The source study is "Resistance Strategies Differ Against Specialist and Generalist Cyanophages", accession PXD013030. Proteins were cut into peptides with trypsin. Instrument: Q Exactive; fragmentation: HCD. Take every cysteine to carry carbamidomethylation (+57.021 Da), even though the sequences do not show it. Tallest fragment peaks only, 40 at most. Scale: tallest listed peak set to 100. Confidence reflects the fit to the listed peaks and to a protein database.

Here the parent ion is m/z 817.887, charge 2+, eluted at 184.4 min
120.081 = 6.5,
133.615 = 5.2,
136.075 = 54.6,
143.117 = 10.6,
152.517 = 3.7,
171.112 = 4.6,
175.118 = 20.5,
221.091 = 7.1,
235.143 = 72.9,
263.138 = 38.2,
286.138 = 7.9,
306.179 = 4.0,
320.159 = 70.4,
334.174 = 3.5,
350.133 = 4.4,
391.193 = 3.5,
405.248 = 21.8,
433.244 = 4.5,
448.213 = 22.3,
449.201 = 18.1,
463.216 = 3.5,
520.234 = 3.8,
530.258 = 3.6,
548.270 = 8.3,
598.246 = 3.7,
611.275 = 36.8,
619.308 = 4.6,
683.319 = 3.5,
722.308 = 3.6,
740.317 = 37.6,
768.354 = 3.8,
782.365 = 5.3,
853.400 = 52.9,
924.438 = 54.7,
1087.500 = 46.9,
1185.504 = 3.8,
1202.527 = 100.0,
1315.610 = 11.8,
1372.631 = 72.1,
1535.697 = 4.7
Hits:
#1 VYGIDYALEYGTDR | 0.99
Modifications: none
Calculated monoisotopic mass: 1633.7624 Da
Explained intensity: 96%
Backbone bonds with an ion: 12 of 13
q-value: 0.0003
Precursor neutral mass: 1633.759 Da
Residues the ladder does not order: T12-D13
Assignments: y10 at 1202.53 | a2 at 235.14 | y12 at 1372.63 | b3 at 320.16 | y8 at 924.44 | imm. Y at 136.08 | y7 at 853.40 | y9 at 1087.50 | b2 at 263.14 | y6 at 740.32 | y5 at 611.28 | y4 at 448.21 | a4 at 405.25 | y1 at 175.12 | YGID internal at 449.20 | y11 at 1315.61 | GI-CO internal at 143.12 | b5 at 548.27 | GID internal at 286.14 | YG internal at 221.09 | b7 at 782.37 | y13 at 1535.70 | GI internal at 171.11 | b4 at 433.24 | DYA internal at 350.13 | y10-NH3 at 1185.50 | y13++ at 768.35 | b5-H2O at 530.26 | y6-H2O at 722.31 | IDYA internal at 463.22 | y3 at 391.19 | YGI internal at 334.17